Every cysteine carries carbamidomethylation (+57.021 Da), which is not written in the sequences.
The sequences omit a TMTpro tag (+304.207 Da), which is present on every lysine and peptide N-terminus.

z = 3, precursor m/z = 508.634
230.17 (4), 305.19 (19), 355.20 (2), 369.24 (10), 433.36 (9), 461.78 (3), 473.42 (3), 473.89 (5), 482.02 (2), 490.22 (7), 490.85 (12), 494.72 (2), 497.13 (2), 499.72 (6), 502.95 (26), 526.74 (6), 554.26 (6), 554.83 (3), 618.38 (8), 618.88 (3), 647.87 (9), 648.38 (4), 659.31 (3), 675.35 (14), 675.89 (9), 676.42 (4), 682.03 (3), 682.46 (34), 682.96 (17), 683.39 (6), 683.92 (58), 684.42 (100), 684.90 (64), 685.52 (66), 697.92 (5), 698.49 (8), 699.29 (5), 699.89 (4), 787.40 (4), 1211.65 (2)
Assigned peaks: 502.95: p-H2O(3+) | 675.35: b7(2+) | 369.24: b1(2+) | 433.36: b2(2+) | 618.38: b6(2+) | 490.22: b4(2+) | 554.26: b5(2+) | 787.40: y7 | 461.78: b3(2+) | 659.31: y6
Leading candidate: KQGGQQNR 90%
Formula: C51[13C]14H112N18[15N]4O19 | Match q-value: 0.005 | Protein match: Small hydrophilic protein (KY5_2041, A0A291Q5R5) | Location: 8-15 | Protein's organism: Streptomyces formicae | Measured neutral mass: 1522.880 Da | Order not fixed by the main ion series: none

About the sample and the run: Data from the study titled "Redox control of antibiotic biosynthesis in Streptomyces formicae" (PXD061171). The sample is from Streptomyces formicae. Sample conditions: material: whole-cell biomass; medium: SFM agar; time: 5 days growth. Proteolysis: trypsin. Mass spectrometer: Orbitrap Eclipse. Fragmentation method: CID. Expect fragment mass errors of up to 0.5 m/z.